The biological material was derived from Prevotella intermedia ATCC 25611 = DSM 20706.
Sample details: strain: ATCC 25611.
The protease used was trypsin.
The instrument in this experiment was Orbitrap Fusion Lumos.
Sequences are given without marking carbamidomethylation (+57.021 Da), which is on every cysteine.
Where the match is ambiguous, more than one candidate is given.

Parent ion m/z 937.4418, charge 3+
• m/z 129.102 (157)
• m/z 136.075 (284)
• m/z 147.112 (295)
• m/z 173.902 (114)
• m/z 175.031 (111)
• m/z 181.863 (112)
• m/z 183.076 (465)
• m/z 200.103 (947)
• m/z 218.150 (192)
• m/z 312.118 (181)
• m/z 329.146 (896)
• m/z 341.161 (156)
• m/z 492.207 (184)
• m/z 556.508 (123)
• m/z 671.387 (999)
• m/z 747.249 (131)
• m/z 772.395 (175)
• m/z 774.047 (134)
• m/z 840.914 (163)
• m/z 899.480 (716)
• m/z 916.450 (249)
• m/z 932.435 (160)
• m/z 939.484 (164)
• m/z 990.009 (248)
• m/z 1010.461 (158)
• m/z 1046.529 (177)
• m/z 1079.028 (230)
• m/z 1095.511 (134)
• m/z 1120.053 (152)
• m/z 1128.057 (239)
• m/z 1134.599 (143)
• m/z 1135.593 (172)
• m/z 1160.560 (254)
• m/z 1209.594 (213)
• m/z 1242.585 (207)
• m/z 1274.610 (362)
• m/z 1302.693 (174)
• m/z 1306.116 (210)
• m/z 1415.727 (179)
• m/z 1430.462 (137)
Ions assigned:
147.112,y1
218.150,y2
671.387,y6
899.480,y8
1415.727,y14
772.395,y15++
1306.116,y23++
200.103,b2
329.146,b3
492.207,b4
129.102,y1-H2O
183.076,b2-NH3
312.118,b3-NH3
341.161,internal-PGW
136.075,imm Y
Suggested sequence: AQEYYNTM[Oxidation]LHQGGPAPHPMPGWLAK (high)
Calculated monoisotopic mass: 2809.3105 Da
Explained intensity: 58%
Bond coverage: 9 of 24
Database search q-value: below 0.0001
Measured neutral mass: 2809.304 Da
Order not shown by the fragments: A1-Q2, Y5-H10, G12-H17, P18-M19, P20-L23